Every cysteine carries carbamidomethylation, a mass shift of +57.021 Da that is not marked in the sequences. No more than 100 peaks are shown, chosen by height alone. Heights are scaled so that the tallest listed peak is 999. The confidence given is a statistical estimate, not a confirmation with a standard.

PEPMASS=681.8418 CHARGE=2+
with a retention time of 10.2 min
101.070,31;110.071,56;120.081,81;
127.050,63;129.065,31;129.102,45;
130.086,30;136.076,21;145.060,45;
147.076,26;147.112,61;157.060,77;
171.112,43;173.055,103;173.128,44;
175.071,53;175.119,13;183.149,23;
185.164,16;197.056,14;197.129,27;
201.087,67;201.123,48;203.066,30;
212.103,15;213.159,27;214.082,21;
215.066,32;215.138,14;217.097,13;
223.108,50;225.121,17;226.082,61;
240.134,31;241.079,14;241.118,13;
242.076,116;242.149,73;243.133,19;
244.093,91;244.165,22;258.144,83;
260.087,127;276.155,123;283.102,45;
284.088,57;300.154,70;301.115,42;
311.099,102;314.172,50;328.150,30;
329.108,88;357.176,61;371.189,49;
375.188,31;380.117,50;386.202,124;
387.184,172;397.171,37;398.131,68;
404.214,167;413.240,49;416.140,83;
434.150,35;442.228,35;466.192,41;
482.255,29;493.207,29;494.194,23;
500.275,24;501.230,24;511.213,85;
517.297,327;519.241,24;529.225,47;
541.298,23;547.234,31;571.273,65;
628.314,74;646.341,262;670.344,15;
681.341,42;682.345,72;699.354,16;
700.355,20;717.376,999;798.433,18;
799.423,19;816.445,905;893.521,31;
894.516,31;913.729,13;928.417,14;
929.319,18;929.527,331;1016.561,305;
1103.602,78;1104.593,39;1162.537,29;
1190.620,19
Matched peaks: y1 (147.112), y2 (276.155), y3 (404.214), y4 (517.297), y5 (646.341), y6 (717.376), y7 (816.445), y8 (929.527), y9 (1016.561), y11 (1190.620), b2 (173.055), b3 (260.087), b5 (434.150), b6 (547.234), y1-18 (129.102), y1-17 (130.086), y2-18 (258.144), y3-18 (386.202), y3-17 (387.184), y4-17 (500.275), y6-17 (700.355), y7-18 (798.433), y7-17 (799.423), b3-18 (242.076), b4-18 (329.108), b5-18 (416.140), b6-18 (529.225), a2 (145.060), a6 (519.241), internal SS-28 (147.076), internal SS-18 (157.060), internal VA (171.112), internal SL-28 (173.128), internal SS (175.071), internal LV-28 (185.164), internal AE (201.087), internal SL (201.123), internal DS (203.066), internal LV (213.159), internal EL-28 (215.138), internal EL-18 (225.121), internal LQ (242.149), internal EL (243.133), internal VAE (300.154), internal AEL (314.172), internal ELQ (371.189), internal SSSL (375.188), internal LVAE (413.240), internal AELQ (442.228), imm Q (101.070)
Assignment: GDSSSLVAELQEK
How sure: very strong, 99%
Modified residues: none | Matched intensity: 74% | Order taken from the database: G1-D2

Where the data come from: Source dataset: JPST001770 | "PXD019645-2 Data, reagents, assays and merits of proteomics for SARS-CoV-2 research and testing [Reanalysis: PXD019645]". Cleavage enzyme: trypsin. Mass spectrometer: Orbitrap Fusion Lumos.